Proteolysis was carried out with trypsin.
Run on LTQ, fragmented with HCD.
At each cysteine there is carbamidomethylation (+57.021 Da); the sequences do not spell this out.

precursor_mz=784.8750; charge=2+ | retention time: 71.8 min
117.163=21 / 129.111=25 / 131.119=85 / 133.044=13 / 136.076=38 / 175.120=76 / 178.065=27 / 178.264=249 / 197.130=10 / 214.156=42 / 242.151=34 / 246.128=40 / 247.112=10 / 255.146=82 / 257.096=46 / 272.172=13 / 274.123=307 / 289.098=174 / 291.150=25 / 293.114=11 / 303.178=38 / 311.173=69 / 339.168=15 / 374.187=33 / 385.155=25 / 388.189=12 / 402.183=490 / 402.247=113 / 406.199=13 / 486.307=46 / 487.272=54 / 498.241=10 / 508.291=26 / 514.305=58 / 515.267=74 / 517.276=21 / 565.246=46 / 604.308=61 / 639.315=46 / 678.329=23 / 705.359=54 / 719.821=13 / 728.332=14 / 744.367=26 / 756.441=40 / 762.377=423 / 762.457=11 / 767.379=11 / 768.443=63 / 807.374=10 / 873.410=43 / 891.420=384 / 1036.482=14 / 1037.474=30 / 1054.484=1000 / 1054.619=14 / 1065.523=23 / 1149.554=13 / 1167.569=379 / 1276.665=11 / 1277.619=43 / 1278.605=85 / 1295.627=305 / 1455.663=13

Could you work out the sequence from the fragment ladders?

The neutral mass is 1567.735 Da for the 2+ precursor at m/z 784.8750.

y series, C-terminal end first, starting from the mass of water plus a proton (19.018):
y1 175.120: +156.102 = R
y2 303.178: +128.058 = Q
y3 402.247: +99.069 = V
y4 517.276: +115.029 = D
y5 604.308: +87.032 = S
y6 705.359: +101.051 = T
y7 762.377: +57.018 = G
y8 891.420: +129.043 = E
y9 1054.484: +163.064 = Y
y10 1167.569: +113.085 = L/I
y11 1295.627: +128.058 = Q
y12 1455.663: +160.036 = C(+57.02)
Remaining mass between the last y ion and MH+: 113.08 = L/I

b series read N-terminus first; origin at a proton (1.007):
b2 274.123: +273.116 = a gap (could be C(+57.02) + L/I, or S + W, in either order)
b3 402.183: +128.060 = Q
b4 515.267: +113.084 = L/I
b5 678.329: +163.062 = Y
b6 807.374: +129.045 = E

matched_peptide = ICQIYEGTSDVQR; calculated_mass = 1567.730 Da. The steps do not tell L from I, so the letters chosen there are not shown by the ladders.

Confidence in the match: very strong
Fragment matches: {"imm(C(cam))": 133.044, "imm(Y)": 136.076, "y1": 175.120, "QI-CO internal": 214.156, "QI internal": 242.151, "a2": 246.128, "b2": 274.123, "CQ internal": 289.098, "YE internal": 293.114, "y2": 303.178, "a3": 374.187, "b3-NH3": 385.155, "IYE-H2O internal": 388.189, "b3": 402.183, "y3": 402.247, "IYE internal": 406.199, "a4": 487.272, "b4-NH3": 498.241, "b4": 515.267, "y4": 517.276, "CQIY internal": 565.246, "y5": 604.308, "y11-H2O^2": 639.315, "b5": 678.329, "y6": 705.359, "y12-NH3^2": 719.821, "y12^2": 728.332, "y7-H2O": 744.367, "y7": 762.377, "b6": 807.374, "y8-H2O": 873.410, "y8": 891.420, "y9-H2O": 1036.482, "y9": 1054.484, "y10-H2O": 1149.554, "y10": 1167.569, "y11-H2O": 1277.619, "y11-NH3": 1278.605, "y11": 1295.627, "y12": 1455.663}